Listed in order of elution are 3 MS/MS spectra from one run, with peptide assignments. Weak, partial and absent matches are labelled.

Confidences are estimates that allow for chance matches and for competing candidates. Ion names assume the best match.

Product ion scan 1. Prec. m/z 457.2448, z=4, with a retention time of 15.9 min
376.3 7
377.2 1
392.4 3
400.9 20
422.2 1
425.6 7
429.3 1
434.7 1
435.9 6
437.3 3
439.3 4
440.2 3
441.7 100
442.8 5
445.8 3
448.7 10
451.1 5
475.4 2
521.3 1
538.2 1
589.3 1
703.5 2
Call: no peptide assigned

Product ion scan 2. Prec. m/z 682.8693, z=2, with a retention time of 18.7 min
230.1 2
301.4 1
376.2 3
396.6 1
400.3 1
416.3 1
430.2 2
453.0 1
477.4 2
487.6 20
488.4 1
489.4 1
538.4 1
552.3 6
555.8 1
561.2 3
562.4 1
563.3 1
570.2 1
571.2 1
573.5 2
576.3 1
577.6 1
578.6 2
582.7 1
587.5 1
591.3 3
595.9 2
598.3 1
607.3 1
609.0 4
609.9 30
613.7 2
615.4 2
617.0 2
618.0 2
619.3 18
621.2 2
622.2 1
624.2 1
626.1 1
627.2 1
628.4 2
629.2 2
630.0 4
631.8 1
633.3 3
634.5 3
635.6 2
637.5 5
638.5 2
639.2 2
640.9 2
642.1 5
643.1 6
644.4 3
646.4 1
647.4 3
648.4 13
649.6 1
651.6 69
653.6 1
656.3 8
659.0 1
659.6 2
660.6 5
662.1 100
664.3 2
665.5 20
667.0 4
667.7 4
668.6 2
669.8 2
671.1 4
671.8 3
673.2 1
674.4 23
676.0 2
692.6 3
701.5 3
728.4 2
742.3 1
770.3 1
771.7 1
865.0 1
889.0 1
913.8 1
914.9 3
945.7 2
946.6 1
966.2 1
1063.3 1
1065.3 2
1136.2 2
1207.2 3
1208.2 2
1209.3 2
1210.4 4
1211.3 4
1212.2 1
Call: unassigned

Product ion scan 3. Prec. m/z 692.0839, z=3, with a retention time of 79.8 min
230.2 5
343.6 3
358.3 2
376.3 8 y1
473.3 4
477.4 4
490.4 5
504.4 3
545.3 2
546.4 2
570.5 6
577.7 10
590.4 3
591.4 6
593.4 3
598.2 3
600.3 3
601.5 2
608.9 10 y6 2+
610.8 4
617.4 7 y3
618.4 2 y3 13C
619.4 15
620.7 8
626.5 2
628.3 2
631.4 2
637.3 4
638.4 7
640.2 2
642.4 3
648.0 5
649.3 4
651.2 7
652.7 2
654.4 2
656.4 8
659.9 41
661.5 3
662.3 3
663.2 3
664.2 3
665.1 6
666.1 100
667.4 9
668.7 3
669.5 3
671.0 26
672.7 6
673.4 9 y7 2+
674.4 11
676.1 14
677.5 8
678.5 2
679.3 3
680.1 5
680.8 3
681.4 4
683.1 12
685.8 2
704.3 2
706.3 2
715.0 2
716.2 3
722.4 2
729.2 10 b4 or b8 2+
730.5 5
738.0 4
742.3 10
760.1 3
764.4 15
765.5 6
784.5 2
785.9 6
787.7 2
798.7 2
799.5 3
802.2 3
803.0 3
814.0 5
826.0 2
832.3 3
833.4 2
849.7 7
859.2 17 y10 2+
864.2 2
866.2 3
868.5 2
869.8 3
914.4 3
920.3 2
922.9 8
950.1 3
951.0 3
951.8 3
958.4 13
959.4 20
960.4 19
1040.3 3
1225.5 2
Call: [TMT6plex]-QLEEEK[TMT6plex]EILQK[TMT6plex]
Estimated confidence: 90%
Chemical formula: C84[13C]12H163N18[15N]3O28
Mass error: +0.4 ppm
Cleavages seen: 5 of 10
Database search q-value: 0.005

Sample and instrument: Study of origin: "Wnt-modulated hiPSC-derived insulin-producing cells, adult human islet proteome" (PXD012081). The origin of the sample is Homo sapiens. Experimental condition: run type: fraction series; material: hiPSC-derived pancreatic endocrine cells and adult pancreatic islets (mixed in TMT pool); extract: basic pH reversed-phase peptide fraction. Cleaved with trypsin. The spectra come from Orbitrap Fusion, and fragmentation was by CID. The fragment scans are low resolution (about ±0.5 m/z).